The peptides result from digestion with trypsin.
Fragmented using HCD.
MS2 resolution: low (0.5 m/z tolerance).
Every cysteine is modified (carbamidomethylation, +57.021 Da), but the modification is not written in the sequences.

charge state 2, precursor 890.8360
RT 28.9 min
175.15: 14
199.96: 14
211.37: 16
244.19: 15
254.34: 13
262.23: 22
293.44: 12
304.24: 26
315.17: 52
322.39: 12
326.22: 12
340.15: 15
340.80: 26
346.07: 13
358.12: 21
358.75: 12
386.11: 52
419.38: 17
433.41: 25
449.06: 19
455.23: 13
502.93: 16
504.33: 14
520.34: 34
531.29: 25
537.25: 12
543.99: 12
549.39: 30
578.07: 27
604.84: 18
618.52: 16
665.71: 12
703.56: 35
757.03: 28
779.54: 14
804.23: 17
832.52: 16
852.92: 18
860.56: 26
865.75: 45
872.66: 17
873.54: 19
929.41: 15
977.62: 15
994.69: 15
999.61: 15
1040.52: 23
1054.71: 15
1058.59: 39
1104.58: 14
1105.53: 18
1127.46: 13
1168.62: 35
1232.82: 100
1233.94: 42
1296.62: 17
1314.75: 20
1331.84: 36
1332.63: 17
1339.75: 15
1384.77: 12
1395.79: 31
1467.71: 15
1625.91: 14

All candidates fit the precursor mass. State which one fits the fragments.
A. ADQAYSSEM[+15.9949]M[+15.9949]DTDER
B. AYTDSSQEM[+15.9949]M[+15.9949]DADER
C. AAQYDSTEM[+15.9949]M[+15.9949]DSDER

Which one? A, ADQAYSSEM[+15.9949]M[+15.9949]DTDER. Matched b and y fragment ions: 12 for A, 5 for B and 5 for C.

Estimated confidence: almost certain, 99%
Marked peaks: {"1232.82": "y10", "386.11": "b4", "315.17": "b3", "1233.94": "y10 isotope", "1058.59": "y8", "520.34": "y4", "1395.79": "y11", "549.39": "b5", "304.24": "y2", "531.29": "b5-H2O", "1040.52": "y8-H2O", "419.38": "y3", "618.52": "b6-H2O or y5-NH3", "999.61": "b9", "929.41": "y7", "175.15": "y1", "1127.46": "y9-H2O"}